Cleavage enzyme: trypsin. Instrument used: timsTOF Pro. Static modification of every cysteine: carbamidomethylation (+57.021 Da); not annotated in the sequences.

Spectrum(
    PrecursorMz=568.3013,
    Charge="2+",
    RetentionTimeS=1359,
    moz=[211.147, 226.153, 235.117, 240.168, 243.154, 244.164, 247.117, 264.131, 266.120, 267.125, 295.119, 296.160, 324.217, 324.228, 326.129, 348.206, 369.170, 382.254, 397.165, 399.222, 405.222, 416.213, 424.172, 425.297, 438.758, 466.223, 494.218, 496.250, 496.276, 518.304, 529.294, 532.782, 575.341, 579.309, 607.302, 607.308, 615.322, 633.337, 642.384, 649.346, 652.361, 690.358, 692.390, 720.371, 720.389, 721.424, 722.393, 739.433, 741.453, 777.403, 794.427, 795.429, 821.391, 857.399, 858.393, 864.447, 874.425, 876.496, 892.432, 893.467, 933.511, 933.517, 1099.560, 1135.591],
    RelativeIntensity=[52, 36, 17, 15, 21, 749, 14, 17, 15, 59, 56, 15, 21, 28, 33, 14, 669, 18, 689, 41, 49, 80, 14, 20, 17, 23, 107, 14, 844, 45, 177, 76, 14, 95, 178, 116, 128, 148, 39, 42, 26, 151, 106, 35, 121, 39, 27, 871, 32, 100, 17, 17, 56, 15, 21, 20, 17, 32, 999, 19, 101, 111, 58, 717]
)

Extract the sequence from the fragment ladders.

A neutral mass of 1134.588 Da follows from the precursor at m/z 568.3013 with charge 2+.

y ladder, starting at 19.018 for water plus a proton, read from the C-terminus:
y2 244.164: +225.146 = a gap that may be K + P (this step gives no order)
y4 416.213: +172.049 = a gap that may be D + G (this step gives no order)
y5 529.294: +113.081 = L/I
y6 642.384: +113.090 = L/I
y7 739.433: +97.049 = P
y8 876.496: +137.063 = H
y9 933.517: +57.021 = G
From the last y ion to the whole peptide (MH+): 202.08 = a gap that may be A + M, or D + S, or T + T (this step gives no order)

b series (read from the N-terminus; start 1.007, a proton):
b? 397.165: +396.158 = an unassigned stretch
b? 494.218: +97.053 = P
b? 607.302: +113.084 = L/I
b? 720.389: +113.087 = L/I
b? 777.403: +57.014 = G
b? 892.432: +115.029 = D
Step from the final b ion to the whole peptide (MH+ - H2O): 225.15 = a gap that may be K + P (this step gives no order)

These steps get as far as [gap 202.08]GHPLLGD[gap 225.146], leaving the gaps open. L stands for leucine or isoleucine, which have the same mass.

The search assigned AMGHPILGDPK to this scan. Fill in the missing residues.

202.08 = AM (calculated 202.078)
225.146 = PK (calculated 225.148)
The peptide's calculated mass is 1134.586 Da.

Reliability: 0.99
Fragment matches: 235.117 internal HP; 244.164 y(2); 324.228 internal PIL; 326.129 internal MGH; 348.206 internal HPI; 369.170 a(4); 397.165 b(4); 399.222 internal ILGD; 405.222 internal GHPI; 416.213 y(4); 438.758 y(8)++; 466.223 a(5); 494.218 b(5); 496.276 internal PILGD; 529.294 y(5); 532.782 y(10)++; 579.309 a(6); 607.302 b(6); 642.384 y(6); 692.390 a(7); 720.389 b(7); 721.424 y(7)-H2O; 739.433 y(7); 777.403 b(8); 874.425 b(9)-H2O; 876.496 y(8); 892.432 b(9); 933.517 y(9); 1135.591 precursor